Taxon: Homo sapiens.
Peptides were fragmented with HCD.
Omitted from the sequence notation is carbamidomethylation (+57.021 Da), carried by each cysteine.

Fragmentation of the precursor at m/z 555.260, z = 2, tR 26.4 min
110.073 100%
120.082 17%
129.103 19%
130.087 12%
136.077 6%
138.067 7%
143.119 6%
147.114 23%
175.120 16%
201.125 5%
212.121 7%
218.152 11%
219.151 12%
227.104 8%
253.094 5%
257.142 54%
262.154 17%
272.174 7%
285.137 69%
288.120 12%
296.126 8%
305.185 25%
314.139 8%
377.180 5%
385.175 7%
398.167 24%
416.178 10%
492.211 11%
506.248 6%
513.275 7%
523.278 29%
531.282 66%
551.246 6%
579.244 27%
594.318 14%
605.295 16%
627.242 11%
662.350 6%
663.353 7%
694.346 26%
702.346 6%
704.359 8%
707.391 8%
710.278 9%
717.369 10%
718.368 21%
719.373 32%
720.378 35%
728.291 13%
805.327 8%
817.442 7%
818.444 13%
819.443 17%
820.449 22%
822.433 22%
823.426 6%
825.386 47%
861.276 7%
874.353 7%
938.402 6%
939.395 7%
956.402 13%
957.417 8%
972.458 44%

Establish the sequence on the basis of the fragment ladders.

The precursor is at m/z 555.260, its charge is 2+, and its neutral mass is 1108.505 Da.

We read the y series from the C-terminus, starting from water plus a proton (19.018):
y1 147.114: +128.096 = K
y2 218.152: +71.038 = A
y3 305.185: +87.033 = S
y5 531.282: +226.097 = possibly E + P (order not shown)
y6 694.346: +163.064 = Y
y7 825.386: +131.040 = M
y8 972.458: +147.072 = F
Going from the last y ion to the whole peptide (MH+): 137.05 = H

b ladder, read from the N-terminal end, beginning with a proton (1.007):
b2 285.137: +284.130 = possibly F + H (order not shown)
b3 416.178: +131.041 = M
b4 579.244: +163.066 = Y

Result: HFMY<gap 226.097>SAK, incomplete where a mass is shown.

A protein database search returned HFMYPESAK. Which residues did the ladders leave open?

226.097: PE, 226.095 by calculation
Calculated mass 1108.501 Da; observed 1108.505 Da.

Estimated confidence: 99%
Assignments:
- immonium H, 110.07
- b2, 285.14
- y5, 531.28
- a2, 257.14
- y7, 825.39
- y8, 972.46
- b4, 579.24
- y6, 694.35
- y3, 305.19
- b3-H2O, 398.17
- y1, 147.11
- y1-H2O, 129.10
- immonium F, 120.08
- y1-NH3, 130.09
- int ESA, 288.12
- y2, 218.15
- b3, 416.18
- int PE, 227.10
- int PES-H2O, 296.13
- int PES, 314.14
- y5-H2O, 513.28
- int PESA, 385.18
- a4, 551.25
- immonium Y, 136.08
- y2-NH3, 201.13